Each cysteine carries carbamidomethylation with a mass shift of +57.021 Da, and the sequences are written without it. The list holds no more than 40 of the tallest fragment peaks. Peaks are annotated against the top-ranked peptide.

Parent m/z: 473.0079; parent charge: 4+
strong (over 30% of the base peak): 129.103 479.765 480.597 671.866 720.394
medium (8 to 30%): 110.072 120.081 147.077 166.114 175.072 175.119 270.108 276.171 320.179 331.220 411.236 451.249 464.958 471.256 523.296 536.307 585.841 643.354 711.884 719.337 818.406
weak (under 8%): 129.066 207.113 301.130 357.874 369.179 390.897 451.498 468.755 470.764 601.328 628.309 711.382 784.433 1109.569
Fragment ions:
| m/z | ion |
|---|---|
| 720.394 | y12²⁺ |
| 479.765 | y7²⁺ |
| 480.597 | y12³⁺ |
| 671.866 | y11²⁺ |
| 320.179 | y7³⁺ |
| 411.236 | y6²⁺ |
| 536.307 | y8²⁺ |
| 166.114 | y2²⁺ |
| 120.081 | imm. F |
| 331.220 | y2 |
| 147.077 | a2 |
| 175.119 | y1 |
| 585.841 | y9²⁺ |
| 719.337 | b7 |
| 110.072 | imm. H |
| 276.171 | internal FK |
| 818.406 | b8 |
| 523.296 | y13³⁺ |
| 175.072 | b2 |
| 643.354 | y10²⁺ |
| 711.884 | y12-NH3²⁺ |
| 471.256 | y7-NH3²⁺ |
| 270.108 | internal PGD |
| 451.249 | y15⁴⁺ |
| 369.179 | internal PGDV |
| 357.874 | y8³⁺ |
| 451.498 | y15⁴⁺ 13C |
| 601.328 | y15³⁺ |
| 468.755 | parent-NH3⁴⁺ |
| 390.897 | y9³⁺ |
| 301.130 | internal HY |
| 711.382 | y12-H2O²⁺ |
| 784.433 | y13²⁺ |
| 470.764 | y7-H2O²⁺ |
Best match: SSFKPGDVIHYVLDRR, 0.99
Modifications: none
Molecular formula: C85H133N25O24
Protein: CMP-N-acetylneuraminate-poly-alpha-2,8-sialyltransferase (ST8SIA4, Q92187)
Location: 100-115
Measured neutral mass: 1888.002 Da
Order taken from the database: Y11-D14

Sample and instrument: Sample organism: Homo sapiens. Enzymatic digestion was performed using trypsin. Fragmentation: HCD.